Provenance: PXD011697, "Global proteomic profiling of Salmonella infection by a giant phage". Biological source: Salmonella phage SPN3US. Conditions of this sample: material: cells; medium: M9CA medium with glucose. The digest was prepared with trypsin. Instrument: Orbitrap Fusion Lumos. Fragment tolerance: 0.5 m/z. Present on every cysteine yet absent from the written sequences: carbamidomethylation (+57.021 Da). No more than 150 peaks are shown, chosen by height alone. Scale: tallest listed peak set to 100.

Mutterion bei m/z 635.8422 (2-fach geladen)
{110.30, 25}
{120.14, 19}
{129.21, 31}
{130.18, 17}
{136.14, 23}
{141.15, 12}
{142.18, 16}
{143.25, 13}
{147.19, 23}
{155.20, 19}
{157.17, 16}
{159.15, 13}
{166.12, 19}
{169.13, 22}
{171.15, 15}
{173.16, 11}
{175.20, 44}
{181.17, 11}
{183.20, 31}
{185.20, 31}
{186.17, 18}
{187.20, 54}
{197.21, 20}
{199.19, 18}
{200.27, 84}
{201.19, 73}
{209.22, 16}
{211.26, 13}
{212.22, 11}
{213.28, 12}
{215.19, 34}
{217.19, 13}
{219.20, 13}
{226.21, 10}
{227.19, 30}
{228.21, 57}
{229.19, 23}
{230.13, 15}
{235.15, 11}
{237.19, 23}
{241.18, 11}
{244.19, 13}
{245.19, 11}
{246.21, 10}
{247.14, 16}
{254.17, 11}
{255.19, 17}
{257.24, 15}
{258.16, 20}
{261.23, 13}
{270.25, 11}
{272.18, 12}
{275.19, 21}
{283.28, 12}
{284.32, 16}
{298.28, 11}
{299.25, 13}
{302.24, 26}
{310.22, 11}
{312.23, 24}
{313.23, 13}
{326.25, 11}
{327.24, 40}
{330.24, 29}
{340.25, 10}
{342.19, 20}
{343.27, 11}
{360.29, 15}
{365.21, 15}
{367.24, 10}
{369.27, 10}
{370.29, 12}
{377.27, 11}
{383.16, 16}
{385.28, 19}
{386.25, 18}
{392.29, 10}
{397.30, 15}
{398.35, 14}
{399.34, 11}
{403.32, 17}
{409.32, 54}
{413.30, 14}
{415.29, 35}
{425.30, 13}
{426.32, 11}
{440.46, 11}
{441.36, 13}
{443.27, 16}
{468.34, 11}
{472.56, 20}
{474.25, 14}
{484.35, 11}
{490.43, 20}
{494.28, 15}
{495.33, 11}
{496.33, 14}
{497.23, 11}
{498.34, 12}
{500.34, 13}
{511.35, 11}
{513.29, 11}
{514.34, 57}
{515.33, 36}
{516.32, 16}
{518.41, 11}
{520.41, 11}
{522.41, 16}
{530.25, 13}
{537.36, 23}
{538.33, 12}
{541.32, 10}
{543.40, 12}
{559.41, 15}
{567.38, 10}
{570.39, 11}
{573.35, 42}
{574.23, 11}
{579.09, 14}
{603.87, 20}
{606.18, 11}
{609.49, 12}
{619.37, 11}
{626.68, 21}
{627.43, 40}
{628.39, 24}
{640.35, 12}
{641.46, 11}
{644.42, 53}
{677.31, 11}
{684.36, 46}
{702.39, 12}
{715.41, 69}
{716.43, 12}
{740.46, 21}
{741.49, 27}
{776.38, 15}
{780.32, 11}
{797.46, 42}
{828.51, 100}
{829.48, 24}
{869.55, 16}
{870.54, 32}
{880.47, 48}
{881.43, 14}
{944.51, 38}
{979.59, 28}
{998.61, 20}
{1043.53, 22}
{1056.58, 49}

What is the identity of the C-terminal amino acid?
The residue is arginine (R).

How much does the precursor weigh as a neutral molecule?
The value is 1269.670 Da, the product of (m/z − 1.00728) and 2.

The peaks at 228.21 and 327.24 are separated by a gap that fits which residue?
The gap comes to 99.03. The residue that fits is valine (V), residue mass 99.07.

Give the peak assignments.
175.20 is y1+ +R, 312.23 is y2+ +H, 409.32 is y3+ +P, 537.36 is y4+ +Q, 684.36 is y5+ +F, 797.46 is y6+ +L, 944.51 is y7+ +M(ox), 1043.53 is y8+ +V, 228.21 is b2+ +NL, 327.24 is b3+ +V, 474.25 is b4+ +M(ox), 157.17 is y1-H2O+, 392.29 is y3-NH3+, 310.22 is b3-NH3+, 200.27 is a2+, 299.25 is a3+, 120.14 is immonium F

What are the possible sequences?
1) NLVM(ox)LFQPHR, high

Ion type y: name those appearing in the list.
y1, y2, y3, y4, y5, y6, y7 and y8.

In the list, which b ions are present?
b2, b3 and b4.

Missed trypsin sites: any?
No missed sites.

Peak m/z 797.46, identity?
At m/z 797.46 the ion is y6+, which denotes the last 6 residues (LFQPHR), charge 1+.